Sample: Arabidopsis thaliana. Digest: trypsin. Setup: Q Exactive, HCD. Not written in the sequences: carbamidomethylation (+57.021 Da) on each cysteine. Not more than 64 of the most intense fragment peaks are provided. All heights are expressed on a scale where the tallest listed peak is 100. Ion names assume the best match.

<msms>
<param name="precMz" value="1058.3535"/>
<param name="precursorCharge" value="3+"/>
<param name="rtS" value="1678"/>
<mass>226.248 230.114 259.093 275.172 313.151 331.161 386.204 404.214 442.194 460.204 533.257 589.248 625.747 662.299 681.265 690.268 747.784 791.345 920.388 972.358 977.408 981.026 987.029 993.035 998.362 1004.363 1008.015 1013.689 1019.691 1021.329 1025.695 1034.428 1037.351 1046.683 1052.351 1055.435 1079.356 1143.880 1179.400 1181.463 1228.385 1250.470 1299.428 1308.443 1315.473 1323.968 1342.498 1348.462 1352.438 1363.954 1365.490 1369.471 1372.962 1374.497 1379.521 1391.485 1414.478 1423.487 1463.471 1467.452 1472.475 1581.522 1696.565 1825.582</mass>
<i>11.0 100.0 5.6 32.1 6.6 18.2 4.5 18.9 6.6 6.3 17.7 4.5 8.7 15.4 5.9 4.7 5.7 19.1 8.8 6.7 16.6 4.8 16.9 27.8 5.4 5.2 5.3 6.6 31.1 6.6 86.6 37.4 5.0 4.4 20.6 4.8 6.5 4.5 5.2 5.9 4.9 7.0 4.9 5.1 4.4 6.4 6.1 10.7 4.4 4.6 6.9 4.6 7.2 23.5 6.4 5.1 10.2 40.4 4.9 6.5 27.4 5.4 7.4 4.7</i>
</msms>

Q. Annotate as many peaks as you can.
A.
275.172 → y3 +AGK
404.214 → y4 +E
533.257 → y5 +E
662.299 → y6 +E
791.345 → y7 +E
920.388 → y8 +E
977.408 → y9 +G
1034.428 → y10 +G
1181.463 → y11 +M[+15.9949]
1348.462 → y12 +S[+79.9663]
1228.385 → y21 2+
1472.475 → y25 2+
230.114 → b2 +TQ
331.161 → b3 +T
460.204 → b4 +E
589.248 → b5 +E
1055.435 → b9
1581.522 → b13
1696.565 → b14 +D
1825.582 → b15 +E
386.204 → y4-H2O
625.747 → y12-H3PO4 2+
1379.521 → y13-H3PO4
690.268 → y13-H3PO4 2+
747.784 → y14-H3PO4 2+
1079.356 → y19-H3PO4 2+
1143.880 → y20-H3PO4 2+
1179.400 → y21-H3PO4 2+
1308.443 → y23-H3PO4 2+
1372.962 → y24-H3PO4 2+
1423.487 → y25-H3PO4 2+
1463.471 → y25-H2O 2+
313.151 → b3-H2O
442.194 → b4-H2O
1021.329 → b17-H3PO4 2+
1025.695 → prec-H3PO4 3+
1052.351 → prec-H2O 3+
259.093 → EE internal

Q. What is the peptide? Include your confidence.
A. TQTEEEAEHES[+79.9663]DDDES[+79.9663]M[+15.9949]GGEEEEEAGK
ID confidence: 99%
Could also be: none found

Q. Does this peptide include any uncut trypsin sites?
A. Zero.

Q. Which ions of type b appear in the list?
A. b2, b3, b4, b5, b9, b13, b14 and b15.

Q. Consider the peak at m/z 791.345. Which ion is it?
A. m/z 791.345 is labelled y7, which refers to the last 7 residues (EEEEAGK), charge 1+.